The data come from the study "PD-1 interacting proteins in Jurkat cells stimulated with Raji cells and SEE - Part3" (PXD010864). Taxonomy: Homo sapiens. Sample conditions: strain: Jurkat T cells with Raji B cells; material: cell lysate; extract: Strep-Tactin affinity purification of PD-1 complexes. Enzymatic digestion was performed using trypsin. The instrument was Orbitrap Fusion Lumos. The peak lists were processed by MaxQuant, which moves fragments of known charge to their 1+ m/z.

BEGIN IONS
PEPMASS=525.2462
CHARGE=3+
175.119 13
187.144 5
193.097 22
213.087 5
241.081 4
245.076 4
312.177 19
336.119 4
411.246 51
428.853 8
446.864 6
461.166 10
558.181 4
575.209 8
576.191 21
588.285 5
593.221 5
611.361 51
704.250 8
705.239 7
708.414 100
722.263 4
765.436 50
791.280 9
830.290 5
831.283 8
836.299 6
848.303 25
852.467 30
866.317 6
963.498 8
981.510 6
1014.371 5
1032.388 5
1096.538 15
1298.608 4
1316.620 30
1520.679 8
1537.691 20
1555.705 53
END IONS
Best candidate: QE[Carbamidomethyl]YDESGPSIVHR 25% or [Carbamidomethyl]-QEYDESGPSIVHR 20% or QEYD[Carbamidomethyl]ESGPSIVHR 10%
The doubt is over which residue is modified.
Annotation (first sequence): 175.119 is y1, 245.076 is int. DE, 312.177 is y2, 411.246 is y3, 461.166 is b3-NH3, 575.209 is b4-H2O, 576.191 is b4-NH3, 593.221 is b4, 611.361 is y5, 704.250 is b5-H2O, 705.239 is b5-NH3, 708.414 is y6, 722.263 is b5, 765.436 is y7, 791.280 is b6-H2O, 848.303 is b7-H2O, 852.467 is y8, 866.317 is b7, 963.498 is y9-H2O, 981.510 is y9, 1032.388 is b9-H2O, 1096.538 is y10